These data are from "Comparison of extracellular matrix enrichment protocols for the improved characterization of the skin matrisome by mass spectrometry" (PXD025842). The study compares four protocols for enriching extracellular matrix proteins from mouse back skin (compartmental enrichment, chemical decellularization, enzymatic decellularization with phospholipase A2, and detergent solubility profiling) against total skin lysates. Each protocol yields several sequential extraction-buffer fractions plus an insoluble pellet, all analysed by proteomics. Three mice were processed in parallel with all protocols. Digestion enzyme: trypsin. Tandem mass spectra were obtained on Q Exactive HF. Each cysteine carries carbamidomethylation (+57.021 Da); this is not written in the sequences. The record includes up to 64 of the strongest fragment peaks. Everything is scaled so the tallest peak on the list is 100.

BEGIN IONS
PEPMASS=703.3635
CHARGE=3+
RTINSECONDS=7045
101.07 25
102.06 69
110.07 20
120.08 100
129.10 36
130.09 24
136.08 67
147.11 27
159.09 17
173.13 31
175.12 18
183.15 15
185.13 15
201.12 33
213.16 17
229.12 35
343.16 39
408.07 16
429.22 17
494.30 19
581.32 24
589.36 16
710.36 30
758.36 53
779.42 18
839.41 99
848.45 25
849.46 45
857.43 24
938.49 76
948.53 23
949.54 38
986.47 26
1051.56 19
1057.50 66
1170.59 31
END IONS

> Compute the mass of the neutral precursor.
With 1.00728 as the proton mass, (m/z − 1.00728) × 3 = 2107.069 Da.

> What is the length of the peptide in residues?
19 residues in total.

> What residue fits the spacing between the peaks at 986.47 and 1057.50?
The spacing comes out at 71.03. That corresponds to alanine (A), residue mass 71.04.

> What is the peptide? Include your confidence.
KSDLEANVEALVEESSFLK
ID confidence: 0.99
Other possibilities: -

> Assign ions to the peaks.
Imm-E 102.06; Imm-F 120.08; y1-18 129.10; y1-17 130.09; y1 147.11; AL internal 185.13; DL-28 internal 201.12; LV internal 213.16; DL internal 229.12; NVE internal 343.16; b8^2 429.22; y4 494.30; y5 581.32; y6 710.36; b7 758.36; y7 839.41; b8 857.43; y8 938.49; b9 986.47; y9 1051.56; b10 1057.50; b11 1170.59

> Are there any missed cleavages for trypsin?
Yes; the enzyme missed 1, after K1.

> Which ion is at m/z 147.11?
The ion observed at m/z 147.11 is y1. It represents the last residue (K), charge 1+.

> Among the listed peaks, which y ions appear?
y1, y4, y5, y6, y7, y8 and y9.

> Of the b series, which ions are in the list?
b7, b8, b9, b10 and b11.